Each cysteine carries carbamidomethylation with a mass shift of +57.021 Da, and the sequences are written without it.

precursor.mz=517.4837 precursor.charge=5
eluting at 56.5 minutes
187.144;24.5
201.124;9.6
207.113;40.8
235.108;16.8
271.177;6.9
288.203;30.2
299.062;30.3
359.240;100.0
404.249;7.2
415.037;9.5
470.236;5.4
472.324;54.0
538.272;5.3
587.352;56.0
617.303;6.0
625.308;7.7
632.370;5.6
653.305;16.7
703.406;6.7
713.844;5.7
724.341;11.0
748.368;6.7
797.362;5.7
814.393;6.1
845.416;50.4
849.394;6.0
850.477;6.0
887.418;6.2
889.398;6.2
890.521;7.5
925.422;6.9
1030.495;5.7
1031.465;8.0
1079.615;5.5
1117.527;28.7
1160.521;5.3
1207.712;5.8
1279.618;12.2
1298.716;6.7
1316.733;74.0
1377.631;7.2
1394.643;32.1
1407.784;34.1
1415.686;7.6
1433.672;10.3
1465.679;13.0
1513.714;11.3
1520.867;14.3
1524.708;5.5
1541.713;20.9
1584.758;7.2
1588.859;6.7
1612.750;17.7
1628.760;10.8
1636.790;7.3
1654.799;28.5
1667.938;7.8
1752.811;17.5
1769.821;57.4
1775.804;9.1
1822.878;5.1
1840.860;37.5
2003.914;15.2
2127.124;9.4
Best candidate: TIIKESDEFIAEKTKFALDTGVK
Assignment confidence: high, 90%
Modified residues: none; Calculated monoisotopic mass: 2582.3843 Da; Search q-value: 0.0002; Protein: Triosephosphate isomerase (TPI1, Q9P940); Position in protein: 100-122; Taxon: Candida albicans
Interpreted peaks: 187.144 (a2); 404.249 (y4); 632.370 (y6); 703.406 (y7); 850.477 (y8); 1079.615 (y10); 1207.712 (y11); 1407.784 (y13); 1520.867 (y14); 1667.938 (y15)

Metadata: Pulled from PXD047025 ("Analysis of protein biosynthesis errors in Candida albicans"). The sample was taken from Candida albicans. Sample details: strain: T0; genotype: wild type; material: cells; medium: YPD; time: exponential phase (OD 1.0-1.5). Enzymatic digestion was performed using trypsin. The experiment used Q Exactive as its mass spectrometer.